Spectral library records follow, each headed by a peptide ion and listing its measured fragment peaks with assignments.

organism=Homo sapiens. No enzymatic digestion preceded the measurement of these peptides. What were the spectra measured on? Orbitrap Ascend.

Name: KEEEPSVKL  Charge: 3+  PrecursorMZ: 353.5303
129.102 : 1.000, 130.086 : 0.055, 132.102 : 0.035 "y1", 143.118 : 0.031, 147.113 : 0.036,
159.113 : 0.038, 167.082 : 0.036, 173.129 : 0.116, 181.097 : 0.033, 183.150 : 0.029,
195.113 : 0.127, 209.079 : 0.163, 209.092 : 0.030, 213.124 : 0.076, 240.134 : 0.194 "b2-18",
241.082 : 0.081, 241.118 : 0.042 "b2-17", 241.130 : 0.050, 243.170 : 0.084 "y2-17", 247.131 : 0.073,
258.144 : 0.066 "b2", 258.157 : 0.078, 260.197 : 0.463 "y2", 265.104 : 0.043, 265.141 : 0.664,
271.144 : 0.066, 279.182 : 0.038, 295.115 : 0.093, 317.102 : 0.057, 317.138 : 0.052,
335.112 : 0.098, 335.145 : 0.239, 336.070 : 0.030, 349.186 : 0.030, 351.168 : 0.121,
359.265 : 0.079 "y3", 361.276 : 0.060, 369.177 : 0.167 "b3-18", 374.252 : 0.033, 387.188 : 0.159 "b3",
388.272 : 0.031, 401.288 : 0.054, 406.769 : 0.061, 412.256 : 0.030 "internal-PSVK", 430.265 : 0.035,
438.271 : 0.035, 444.187 : 0.029, 446.297 : 0.177 "y4", 455.333 : 0.120, 456.280 : 0.101,
460.220 : 0.033, 462.199 : 0.028, 480.210 : 0.088, 484.320 : 0.137, 498.217 : 0.100 "b4-18",
500.357 : 0.050, 501.358 : 0.110, 516.232 : 0.112 "b4", 525.338 : 0.038 "y5-18", 543.350 : 0.179 "y5",
571.392 : 0.067, 572.395 : 0.169, 585.263 : 0.042, 1003.525 : 0.084
Confidence: 0.99

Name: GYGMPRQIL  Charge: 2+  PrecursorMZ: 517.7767
120.081 : 0.027, 129.102 : 0.020, 132.102 : 0.050 "y1", 133.086 : 0.013, 136.076 : 0.317 "Y immonium",
159.113 : 0.020, 173.129 : 0.011, 187.108 : 0.014, 188.070 : 0.010, 193.097 : 0.221 "a2",
201.124 : 0.025, 219.135 : 0.016, 221.093 : 0.035 "b2", 231.113 : 0.011, 231.170 : 0.080,
235.144 : 0.175, 254.162 : 0.011, 259.107 : 0.014, 263.139 : 0.074, 278.114 : 0.203 "b3",
278.132 : 0.016, 313.703 : 0.013 "y5^2+", 316.128 : 0.011, 321.684 : 0.011, 329.690 : 0.016,
333.156 : 0.056, 386.737 : 0.011, 389.217 : 0.029, 403.214 : 0.036, 438.232 : 0.037,
451.720 : 0.013, 459.793 : 0.029, 460.763 : 0.012, 467.310 : 0.014, 472.251 : 0.030,
508.772 : 0.011 "parent-18^2+", 509.263 : 0.011 "parent-17^2+", 513.316 : 0.020, 529.341 : 0.011 "y4", 541.300 : 0.011,
543.287 : 0.053, 587.311 : 0.016, 609.373 : 0.016 "y5-17", 614.362 : 0.046, 626.399 : 0.565 "y5",
642.357 : 0.405, 655.369 : 0.016, 658.379 : 0.077, 661.053 : 0.011, 706.353 : 0.023,
757.444 : 0.013 "y6", 763.371 : 0.012, 771.458 : 0.078, 777.426 : 0.146, 790.368 : 0.037 "b7",
805.421 : 1.000, 814.461 : 0.408 "y7", 875.462 : 0.022 "a8", 876.496 : 0.109, 896.478 : 0.016,
903.455 : 0.035 "b8", 904.489 : 0.263, 1033.609 : 0.271, 1034.532 : 0.024
Confidence: 0.99

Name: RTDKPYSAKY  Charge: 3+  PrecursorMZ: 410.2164
110.071 : 0.092, 119.049 : 0.083, 120.081 : 0.129, 129.102 : 0.646, 136.076 : 1.000 "Y immonium",
136.082 : 0.058, 147.044 : 0.086, 165.055 : 0.181, 166.087 : 0.048, 182.081 : 0.223 "y1",
193.980 : 0.169, 200.140 : 0.096, 201.124 : 0.048, 207.113 : 0.045, 211.991 : 0.259,
213.971 : 0.057, 214.130 : 0.038, 230.001 : 0.557, 233.128 : 0.090, 240.134 : 0.037,
242.137 : 0.071 "b4-18^2+", 254.018 : 0.079, 271.027 : 0.454, 299.670 : 0.046 "b5^2+", 310.176 : 0.055 "y2",
312.167 : 0.064, 319.178 : 0.039, 350.076 : 0.120, 361.471 : 0.044, 367.204 : 0.112,
372.541 : 0.048, 373.182 : 0.395 "b3", 376.687 : 0.043, 379.857 : 0.067, 384.953 : 0.341,
398.874 : 0.044, 404.214 : 0.050 "parent-18^3+", 420.974 : 0.321, 451.729 : 0.043, 452.218 : 0.274,
456.995 : 0.793, 460.236 : 0.092 "b8^2+", 468.246 : 0.097 "y4", 486.772 : 0.119, 489.719 : 0.079,
498.232 : 0.207, 501.278 : 0.354 "b4", 509.941 : 0.046, 510.743 : 0.048, 525.231 : 0.048,
533.749 : 0.794, 543.048 : 0.951, 546.182 : 0.045, 631.311 : 0.081 "y5", 681.320 : 0.047,
728.376 : 0.202, 773.573 : 0.058, 810.860 : 0.054, 891.469 : 0.083 "a8", 919.466 : 0.070 "b8",
1047.562 : 0.252 "b9", 1065.568 : 0.351, 1182.624 : 0.157, 1228.628 : 0.499 "parent"
Confidence: 0.99

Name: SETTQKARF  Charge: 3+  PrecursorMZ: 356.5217
110.071 : 0.052, 115.086 : 0.022, 120.081 : 0.042 "F immonium", 126.055 : 0.083, 129.102 : 0.122,
130.086 : 0.037, 136.076 : 0.040, 154.050 : 0.037, 157.097 : 0.026, 171.076 : 0.071,
175.108 : 0.038, 185.092 : 0.047, 189.087 : 0.120 "a2", 195.076 : 0.030, 203.102 : 0.026,
217.082 : 0.055 "b2", 240.134 : 0.038, 246.156 : 0.046, 267.000 : 0.043, 268.978 : 0.132,
270.975 : 0.089, 277.096 : 0.049, 285.010 : 0.414, 287.007 : 0.392, 316.188 : 0.043,
316.679 : 0.040 "y5-17^2+", 322.188 : 0.023 "y2", 323.176 : 0.022, 324.987 : 0.033, 331.192 : 0.045,
340.039 : 0.038, 341.018 : 0.200, 349.193 : 0.038, 352.707 : 0.041, 359.029 : 0.125,
366.712 : 0.041 "y6-18^2+", 374.251 : 0.029, 375.717 : 0.041 "y6^2+", 390.728 : 0.047, 393.226 : 0.141 "y3",
404.723 : 0.093, 408.223 : 0.032, 412.723 : 0.045, 418.713 : 0.041, 419.215 : 0.059,
425.729 : 0.025, 426.240 : 0.052 "y7^2+", 427.720 : 0.028, 442.231 : 0.021, 481.756 : 0.047 "y8-18^2+",
484.762 : 0.028, 490.762 : 0.026 "y8^2+", 504.296 : 0.027 "y4-17", 521.320 : 0.259 "y4", 534.991 : 0.080,
538.949 : 0.276, 571.012 : 1.000, 632.354 : 0.063 "y5-17", 649.379 : 0.220 "y5", 750.428 : 0.046 "y6",
789.439 : 0.085, 797.423 : 0.060, 944.498 : 0.077, 967.513 : 0.114
Confidence: 0.99

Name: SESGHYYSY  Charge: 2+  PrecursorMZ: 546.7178
110.071 : 0.133 "H immonium", 136.076 : 1.000 "Y immonium", 165.055 : 0.556, 170.303 : 0.165, 182.081 : 0.742 "y1",
189.088 : 0.504 "a2", 197.166 : 0.173, 223.109 : 0.199, 225.758 : 0.139, 235.144 : 0.577,
269.114 : 0.312 "y2", 282.120 : 0.179 "internal-SGH", 300.520 : 0.180, 321.195 : 0.238, 367.102 : 0.178,
398.670 : 0.226, 417.189 : 0.176, 445.186 : 0.224 "internal-SGHY", 498.194 : 0.192 "b5", 537.761 : 0.251,
829.404 : 0.772, 876.362 : 0.289 "y7", 893.343 : 0.355 "b8-18", 983.969 : 0.287, 1092.552 : 0.639
Confidence: 0.99

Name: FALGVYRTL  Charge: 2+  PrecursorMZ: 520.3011
120.081 : 0.480 "F immonium", 129.102 : 0.023, 132.102 : 0.050 "y1", 133.086 : 0.078, 135.034 : 0.022,
136.076 : 0.030 "Y immonium", 149.045 : 0.312, 150.044 : 0.052, 155.082 : 0.022, 157.134 : 0.052 "internal-AL-28",
167.056 : 0.025, 171.149 : 0.021, 173.092 : 0.044, 173.129 : 0.061, 177.112 : 0.027,
184.073 : 0.090, 185.128 : 0.029 "internal-AL", 191.118 : 0.346 "a2", 201.087 : 0.022, 201.123 : 0.026,
201.159 : 0.029, 215.139 : 0.047 "y2-18", 219.113 : 0.229 "b2", 219.134 : 0.048, 221.085 : 0.122,
224.064 : 0.026, 243.134 : 0.021, 249.123 : 0.032, 281.051 : 0.770, 284.031 : 0.021,
287.176 : 0.027, 299.062 : 0.253, 326.966 : 0.042, 341.018 : 0.070, 344.977 : 0.084,
359.029 : 0.034, 389.219 : 0.027 "b4", 389.251 : 0.031 "y3", 411.248 : 0.024 "y7^2+", 415.037 : 0.113,
416.002 : 0.027, 416.037 : 0.438, 445.119 : 0.049, 502.327 : 0.020, 504.109 : 0.034,
552.264 : 0.021, 552.315 : 0.349 "y4", 563.096 : 1.000, 599.116 : 0.343, 651.383 : 0.160 "y5",
654.924 : 0.055, 683.029 : 0.167, 690.397 : 0.023 "y6-18", 690.946 : 0.135, 708.404 : 0.986 "y6",
719.047 : 0.079, 742.411 : 0.261, 762.326 : 0.070, 810.452 : 0.034, 821.489 : 0.836 "y7",
838.468 : 0.083, 891.370 : 0.038, 892.527 : 0.223 "y8", 908.501 : 0.024 "b8"
Confidence: 0.99